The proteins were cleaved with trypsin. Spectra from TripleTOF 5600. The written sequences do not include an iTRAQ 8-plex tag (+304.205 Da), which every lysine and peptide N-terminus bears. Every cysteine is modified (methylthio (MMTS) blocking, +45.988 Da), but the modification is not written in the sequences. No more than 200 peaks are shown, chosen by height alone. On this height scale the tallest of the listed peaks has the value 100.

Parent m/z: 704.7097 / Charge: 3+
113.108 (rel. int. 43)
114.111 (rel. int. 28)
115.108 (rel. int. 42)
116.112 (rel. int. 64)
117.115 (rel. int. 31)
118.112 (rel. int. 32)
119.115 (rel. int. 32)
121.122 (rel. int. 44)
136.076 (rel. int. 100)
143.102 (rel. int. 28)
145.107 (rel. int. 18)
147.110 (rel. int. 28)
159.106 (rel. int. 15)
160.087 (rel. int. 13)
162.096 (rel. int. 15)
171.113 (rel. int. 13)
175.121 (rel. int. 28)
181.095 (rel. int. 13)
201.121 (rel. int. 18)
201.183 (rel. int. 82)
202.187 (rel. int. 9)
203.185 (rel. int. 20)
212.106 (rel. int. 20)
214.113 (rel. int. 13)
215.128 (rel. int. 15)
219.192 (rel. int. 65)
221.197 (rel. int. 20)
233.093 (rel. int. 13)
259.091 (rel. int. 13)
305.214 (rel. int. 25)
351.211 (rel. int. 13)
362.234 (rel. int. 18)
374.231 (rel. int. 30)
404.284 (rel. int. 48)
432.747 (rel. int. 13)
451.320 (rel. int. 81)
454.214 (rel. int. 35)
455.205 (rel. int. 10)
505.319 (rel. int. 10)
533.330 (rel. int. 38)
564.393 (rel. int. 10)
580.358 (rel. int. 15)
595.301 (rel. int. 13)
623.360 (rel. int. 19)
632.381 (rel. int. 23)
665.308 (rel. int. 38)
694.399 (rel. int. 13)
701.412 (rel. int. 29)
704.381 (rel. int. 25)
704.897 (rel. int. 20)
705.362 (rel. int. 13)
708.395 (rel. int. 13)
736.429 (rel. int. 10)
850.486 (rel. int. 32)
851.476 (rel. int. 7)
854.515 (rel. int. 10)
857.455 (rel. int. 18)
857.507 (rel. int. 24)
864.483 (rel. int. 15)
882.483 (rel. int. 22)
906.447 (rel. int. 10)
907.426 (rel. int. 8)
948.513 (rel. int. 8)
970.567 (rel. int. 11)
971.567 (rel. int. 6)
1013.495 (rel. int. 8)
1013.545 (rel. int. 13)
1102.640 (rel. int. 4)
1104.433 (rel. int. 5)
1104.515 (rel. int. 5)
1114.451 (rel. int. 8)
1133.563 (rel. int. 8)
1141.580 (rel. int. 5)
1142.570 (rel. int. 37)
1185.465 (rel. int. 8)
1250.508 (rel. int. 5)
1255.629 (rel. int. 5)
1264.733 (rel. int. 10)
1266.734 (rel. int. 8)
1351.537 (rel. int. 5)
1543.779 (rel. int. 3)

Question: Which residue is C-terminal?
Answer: K = lysine.

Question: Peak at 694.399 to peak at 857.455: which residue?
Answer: The spacing of 163.056 matches tyrosine (Y), whose residue mass is 163.063.

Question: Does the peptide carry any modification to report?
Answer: No, there is none to report.

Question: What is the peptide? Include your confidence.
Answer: VEVSYMEIYNEK (99%)

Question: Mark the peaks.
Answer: reporter ion at 113.108, reporter ion at 114.111, reporter ion at 115.108, reporter ion at 116.112, reporter ion at 117.115, reporter ion at 118.112, reporter ion at 119.115, reporter ion at 121.122, immonium Y at 136.076, tag ion at 305.214, b1 at 404.284, y1 at 451.320, a2 at 505.319, b2 at 533.330, y2 at 580.358, b3 at 632.381, y3 at 694.399, b4-H2O at 701.412, y4 at 857.455, b5-H2O at 864.483, b5 at 882.483, y5 at 970.567, y5 isotope at 971.567, b6 at 1013.545, b7 at 1142.570, b8 at 1255.629

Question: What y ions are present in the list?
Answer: y1, y2, y3, y4 and y5.

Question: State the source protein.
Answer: Kinesin-like protein KIF13A (KIF13A, Q9H1H9), residues 145 to 156; the same sequence is also encoded elsewhere (other genes: 1).

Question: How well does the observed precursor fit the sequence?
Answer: The expected m/z is 704.7096, making the error +0.1 ppm.

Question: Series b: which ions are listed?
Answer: b1, b2, b3, b5, b6, b7 and b8.